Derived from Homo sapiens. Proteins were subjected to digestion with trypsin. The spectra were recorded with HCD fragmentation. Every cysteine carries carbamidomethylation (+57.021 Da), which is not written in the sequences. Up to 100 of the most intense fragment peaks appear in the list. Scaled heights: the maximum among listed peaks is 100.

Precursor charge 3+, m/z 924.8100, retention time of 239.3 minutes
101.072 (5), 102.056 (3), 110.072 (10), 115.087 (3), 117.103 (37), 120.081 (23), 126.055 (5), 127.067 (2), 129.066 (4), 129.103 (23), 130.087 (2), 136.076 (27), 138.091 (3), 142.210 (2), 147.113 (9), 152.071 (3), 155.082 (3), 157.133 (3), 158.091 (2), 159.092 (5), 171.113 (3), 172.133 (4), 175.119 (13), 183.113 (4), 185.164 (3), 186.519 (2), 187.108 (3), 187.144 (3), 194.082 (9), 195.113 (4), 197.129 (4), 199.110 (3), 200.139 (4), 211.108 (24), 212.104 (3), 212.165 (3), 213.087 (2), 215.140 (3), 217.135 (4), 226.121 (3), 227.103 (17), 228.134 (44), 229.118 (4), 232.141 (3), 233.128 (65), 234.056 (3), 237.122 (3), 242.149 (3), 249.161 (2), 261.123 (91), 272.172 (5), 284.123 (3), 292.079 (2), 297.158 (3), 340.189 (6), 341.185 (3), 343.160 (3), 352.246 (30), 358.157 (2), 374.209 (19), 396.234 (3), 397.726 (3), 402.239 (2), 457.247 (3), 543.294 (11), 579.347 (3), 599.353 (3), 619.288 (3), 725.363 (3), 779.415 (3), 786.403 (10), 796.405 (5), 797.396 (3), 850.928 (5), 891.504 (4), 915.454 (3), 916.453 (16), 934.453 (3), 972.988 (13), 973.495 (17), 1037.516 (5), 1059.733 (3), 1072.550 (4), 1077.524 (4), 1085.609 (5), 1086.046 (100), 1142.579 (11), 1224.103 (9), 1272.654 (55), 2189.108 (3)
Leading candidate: VQPYLPELMECMLQLLRNPSSPR selected as M+1
Estimated confidence: 90%
Mods: only the fixed ones; Chemical formula: C121H199N33O35S3; Monoisotopic mass: 2770.3968 Da; Explained intensity: 66%; Cleavages seen: 12 of 22; Observed mass: 2771.408 Da (M+1 peak)
Peak annotations: 175.119 y1, 272.172 y2, 543.294 y5, 786.403 y13++, 850.928 y14++, 916.453 y15++, 972.988 y16++, 1037.516 y17++, 1086.046 y18++, 1142.579 y19++, 1224.103 y20++, 1272.654 y21++, 228.134 b2, 158.091 y1-NH3, 796.405 y7-NH3, 1077.524 y18-NH3++, 211.108 b2-NH3, 200.139 a2, 212.104 int. NP, 226.121 int. QP, 227.103 int. PE, 233.128 int. PY-CO, 242.149 int. LQ, 261.123 int. PY, 292.079 int. CM, 340.189 int. LPE, 374.209 int. PYL, 101.072 immonium Q, 102.056 immonium E, 136.076 immonium Y, 973.495 y16++ 13C